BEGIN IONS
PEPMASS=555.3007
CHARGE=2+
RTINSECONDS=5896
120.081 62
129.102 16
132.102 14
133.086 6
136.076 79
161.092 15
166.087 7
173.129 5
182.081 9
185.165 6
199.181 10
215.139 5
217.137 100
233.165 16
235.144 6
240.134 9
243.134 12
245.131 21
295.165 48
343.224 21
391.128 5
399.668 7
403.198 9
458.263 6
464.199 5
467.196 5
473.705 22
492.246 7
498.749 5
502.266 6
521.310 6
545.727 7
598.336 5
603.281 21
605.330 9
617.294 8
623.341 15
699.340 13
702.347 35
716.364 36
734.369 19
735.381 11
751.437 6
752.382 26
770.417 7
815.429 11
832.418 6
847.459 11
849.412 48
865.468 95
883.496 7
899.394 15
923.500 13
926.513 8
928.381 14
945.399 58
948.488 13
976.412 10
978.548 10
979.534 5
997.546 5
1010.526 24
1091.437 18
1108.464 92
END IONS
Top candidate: MIIETLNLY, probability 0.95
Theoretical neutral mass: 1108.5838 Da
Mass error: +2.7 ppm
Intensity explained: 37%
Bonds covered: 6 of 8
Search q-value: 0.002
Protein: LIM and calponin homology domains-containing protein 1 (LIMCH1, Q9UPQ0)
Position in protein: 1026-1034
Assigned peaks: 136.076 -> immonium Y; 182.081 -> y1; 217.137 -> a2; 245.131 -> b2; 295.165 -> y2; 605.330 -> y5-H2O; 623.341 -> y5; 734.369 -> y6-H2O; 752.382 -> y6; 815.429 -> b7; 847.459 -> y7-H2O; 865.468 -> y7; 978.548 -> y8

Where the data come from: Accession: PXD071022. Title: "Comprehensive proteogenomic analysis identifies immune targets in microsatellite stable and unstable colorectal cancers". The sample is from Homo sapiens. No digest: the peptides were measured without adding a protease. Instrument of acquisition: Orbitrap Ascend.